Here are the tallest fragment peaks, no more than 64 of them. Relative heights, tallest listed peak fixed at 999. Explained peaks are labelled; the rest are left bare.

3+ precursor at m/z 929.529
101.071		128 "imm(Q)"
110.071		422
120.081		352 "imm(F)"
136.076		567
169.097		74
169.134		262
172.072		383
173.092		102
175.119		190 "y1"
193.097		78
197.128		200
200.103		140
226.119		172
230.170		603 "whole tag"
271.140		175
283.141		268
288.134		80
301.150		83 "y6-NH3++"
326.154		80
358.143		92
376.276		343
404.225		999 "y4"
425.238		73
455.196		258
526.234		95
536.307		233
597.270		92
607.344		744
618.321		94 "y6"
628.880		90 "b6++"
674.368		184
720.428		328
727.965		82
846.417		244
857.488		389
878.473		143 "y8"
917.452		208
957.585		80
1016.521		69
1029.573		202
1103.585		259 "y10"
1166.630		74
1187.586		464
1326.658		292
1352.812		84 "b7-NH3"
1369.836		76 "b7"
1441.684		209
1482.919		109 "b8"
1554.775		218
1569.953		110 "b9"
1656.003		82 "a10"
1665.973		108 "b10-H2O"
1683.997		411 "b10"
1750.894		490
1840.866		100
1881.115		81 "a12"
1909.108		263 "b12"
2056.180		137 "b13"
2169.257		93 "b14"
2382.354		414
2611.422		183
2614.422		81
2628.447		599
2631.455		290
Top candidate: (tmt)-WK(tmt)RPTELLSNPQFIVDGATR
Confidence: confident
PTMs: a TMT 6/10/11-plex tag on the N-terminus and a TMT 6/10/11-plex tag on K2; Formula: C121[13C]8H206N32[15N]2O34; Theoretical neutral mass: 2785.5645 Da; Intensity explained: 31%; From protein: Calpain-1 catalytic subunit (CAPN1, P07384); Organism: Homo sapiens; Precursor neutral mass: 2785.565 Da; Residues whose order the peaks leave open: W1-E6, P11-Q12, V15-D16, G17-T19

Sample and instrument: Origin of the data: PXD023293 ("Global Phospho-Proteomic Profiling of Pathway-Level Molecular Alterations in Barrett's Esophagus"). Sample: Homo sapiens. Sample details: material: esophageal biopsy; multiplexed: Barrett's esophagus, paired adjacent normal and non-Barrett's control biopsies. Enzyme: trypsin. The peptides were measured on Q Exactive HF-X. Processing: isotope clusters collapsed and converted to charge 1; other peaks left as measured.